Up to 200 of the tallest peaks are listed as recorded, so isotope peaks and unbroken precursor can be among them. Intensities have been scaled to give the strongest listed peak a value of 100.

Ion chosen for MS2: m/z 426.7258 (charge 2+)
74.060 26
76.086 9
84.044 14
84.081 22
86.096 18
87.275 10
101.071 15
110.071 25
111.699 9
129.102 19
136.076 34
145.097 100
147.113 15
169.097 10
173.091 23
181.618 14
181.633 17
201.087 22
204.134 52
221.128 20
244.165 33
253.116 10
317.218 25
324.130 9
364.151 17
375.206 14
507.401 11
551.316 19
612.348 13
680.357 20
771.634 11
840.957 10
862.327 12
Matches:
  TAEAYLGK [0.98]
Mods: none | Chemical formula: C38H61N9O13 | Calculated monoisotopic mass: 851.4389 Da | Matched intensity: 63% | Bond coverage: 5 of 7 | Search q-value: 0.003 | Observed mass: 851.437 Da | Order taken from the database: T1-A2, A4-Y5
Identified fragments: 74.06: a1, 84.04: Imm-E-H2O, 84.08: Imm-K-NH3, 86.10: Imm-L/I, 129.10: y1-H2O, 136.08: Imm-Y, 145.10: a2, 147.11: y1, 173.09: b2, 201.09: int AE, 204.13: y2, 317.22: y3, 364.15: int EAY, 551.32: y5, 680.36: y6

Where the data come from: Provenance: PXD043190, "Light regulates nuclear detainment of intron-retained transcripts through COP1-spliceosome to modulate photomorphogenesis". The sample material stems from Arabidopsis thaliana. Conditions of this sample: genotype: DCS2 overexpression (YFP tag); treatment: immunoprecipitation bait DCS2 (YFP tag). The proteins had been digested by trypsin. Which instrument and fragmentation? Orbitrap Fusion and HCD.